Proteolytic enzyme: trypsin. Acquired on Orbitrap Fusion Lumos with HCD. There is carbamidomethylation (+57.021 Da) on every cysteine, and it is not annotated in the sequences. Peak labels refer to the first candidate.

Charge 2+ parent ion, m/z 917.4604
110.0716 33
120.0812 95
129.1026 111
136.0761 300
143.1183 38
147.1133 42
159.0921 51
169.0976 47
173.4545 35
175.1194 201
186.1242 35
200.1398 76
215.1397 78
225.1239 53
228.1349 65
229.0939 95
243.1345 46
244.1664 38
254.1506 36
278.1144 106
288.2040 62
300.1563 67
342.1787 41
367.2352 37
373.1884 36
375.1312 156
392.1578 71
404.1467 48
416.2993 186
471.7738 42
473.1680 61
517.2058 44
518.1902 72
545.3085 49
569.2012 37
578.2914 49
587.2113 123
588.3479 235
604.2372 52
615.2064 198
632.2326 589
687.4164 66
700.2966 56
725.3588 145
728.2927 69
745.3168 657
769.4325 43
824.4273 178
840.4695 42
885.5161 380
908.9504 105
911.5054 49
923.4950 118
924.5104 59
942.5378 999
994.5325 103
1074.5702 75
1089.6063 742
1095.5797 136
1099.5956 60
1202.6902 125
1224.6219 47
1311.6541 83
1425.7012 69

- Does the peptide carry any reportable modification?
  Yes. Modification list: cyclisation to pyroglutamate on the N-terminus.

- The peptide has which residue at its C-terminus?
  Arginine (R).

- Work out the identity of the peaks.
  * 175.1194 = y1
* 288.2040 = y2
* 416.2993 = y3
* 588.3479 = y5
* 687.4164 = y6
* 885.5161 = y8
* 942.5378 = y9
* 471.7738 = y9^2+
* 1089.6063 = y10
* 545.3085 = y10^2+
* 1202.6902 = y11
* 404.1467 = b3
* 518.1902 = b4
* 632.2326 = b5
* 745.3168 = b6
* 615.2064 = b5-17
* 728.2927 = b6-17
* 604.2372 = a5
* 908.9504 = precursor-17^2+
* 200.1398 = int NL-28
* 228.1349 = int NL
* 229.0939 = int NN
* 278.1144 = int YN
* 342.1787 = int NNL
* 392.1578 = int YNN
* 120.0812 = Imm-F
* 136.0761 = Imm-Y

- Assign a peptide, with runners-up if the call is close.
  [-17.0265]-QEYNNLFGPTVGDKIR
Assignment confidence: very high, 99%
Could also be: none close

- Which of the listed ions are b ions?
  b3, b4, b5 and b6.